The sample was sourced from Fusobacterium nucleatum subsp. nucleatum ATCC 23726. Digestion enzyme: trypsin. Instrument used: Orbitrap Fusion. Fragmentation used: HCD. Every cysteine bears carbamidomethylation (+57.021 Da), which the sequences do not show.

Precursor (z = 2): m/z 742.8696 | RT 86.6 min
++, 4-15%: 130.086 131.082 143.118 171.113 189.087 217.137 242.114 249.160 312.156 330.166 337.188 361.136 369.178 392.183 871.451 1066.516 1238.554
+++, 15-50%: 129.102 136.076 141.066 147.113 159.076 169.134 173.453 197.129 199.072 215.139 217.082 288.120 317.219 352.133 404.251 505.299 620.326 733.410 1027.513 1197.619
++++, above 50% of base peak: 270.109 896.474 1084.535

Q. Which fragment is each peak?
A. 147.113 [y1 +K], 317.219 [y3 +GI], 404.251 [y4 +S], 505.299 [y5 +T], 620.326 [y6 +D], 733.410 [y7 +I], 896.474 [y8 +Y], 1027.513 [y9 +M], 1084.535 [y10 +G], 1197.619 [y11 +L], 159.076 [b2 +AS], 288.120 [b3 +E], 129.102 [y1-H2O], 130.086 [y1-NH3], 1066.516 [y10-H2O], 141.066 [b2-H2O], 270.109 [b3-H2O], 131.082 [a2], 143.118 [int(LG-CO)], 171.113 [int(LG)], 189.087 [int(TS)], 199.072 [int(SE-H2O)], 217.082 [int(SE)], 312.156 [int(SEL-H2O)], 330.166 [int(SEL)], 352.133 [int(GMY)], 361.136 [int(DTSG)], 392.183 [int(YID)], 136.076 [imm Y]

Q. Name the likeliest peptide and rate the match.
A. ASELGMYIDTSGIK (0.99)

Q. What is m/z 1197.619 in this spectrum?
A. m/z 1197.619 is assigned as y11, that is, the last 11 residues (LGMYIDTSGIK), charge 1+.

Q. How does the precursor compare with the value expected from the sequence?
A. The calculated m/z comes out at 742.8687, for an error of +1.2 ppm.

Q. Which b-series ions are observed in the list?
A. b2 and b3.

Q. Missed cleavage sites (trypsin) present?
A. No missed sites.